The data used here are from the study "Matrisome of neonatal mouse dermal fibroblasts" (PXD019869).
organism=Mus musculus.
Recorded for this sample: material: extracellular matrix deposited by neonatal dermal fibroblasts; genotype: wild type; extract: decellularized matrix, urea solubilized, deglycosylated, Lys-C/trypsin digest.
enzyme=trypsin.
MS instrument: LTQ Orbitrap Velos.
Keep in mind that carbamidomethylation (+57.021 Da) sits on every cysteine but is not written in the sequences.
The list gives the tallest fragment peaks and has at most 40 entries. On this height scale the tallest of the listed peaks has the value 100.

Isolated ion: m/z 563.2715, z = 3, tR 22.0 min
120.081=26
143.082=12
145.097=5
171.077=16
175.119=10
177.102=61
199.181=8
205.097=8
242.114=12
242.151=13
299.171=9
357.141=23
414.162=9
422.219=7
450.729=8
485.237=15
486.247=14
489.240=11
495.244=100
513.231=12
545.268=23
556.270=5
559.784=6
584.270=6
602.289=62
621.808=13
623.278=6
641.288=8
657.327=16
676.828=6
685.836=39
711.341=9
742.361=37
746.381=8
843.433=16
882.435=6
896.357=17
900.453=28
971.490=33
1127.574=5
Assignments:
ion	m/z
Imm-F	120.081
int. P[Oxidation]G-CO	143.082
int. P[Oxidation]G	171.077
y1	175.119
a2	177.102
b2	205.097
int. P[Oxidation]GA	242.114
int. P[Oxidation]K	242.151
int. GP[Oxidation]K	299.171
int. P[Oxidation]GAD	357.141
int. P[Oxidation]GADG	414.162
y8++	422.219
y9++	450.729
y10++	486.247
y16+++	495.244
int. P[Oxidation]GADGV	513.231
y5	545.268
y6	602.289
y13++	621.808
y14++	657.327
y15-H2O++	676.828
y15++	685.836
y16++	742.361
y8	843.433
y9-H2O	882.435
y9	900.453
y10	971.490
y12	1127.574
Proposed peptide: GFP[Oxidation]GADGVAGP[Oxidation]KGPSGER
Posterior probability: 0.75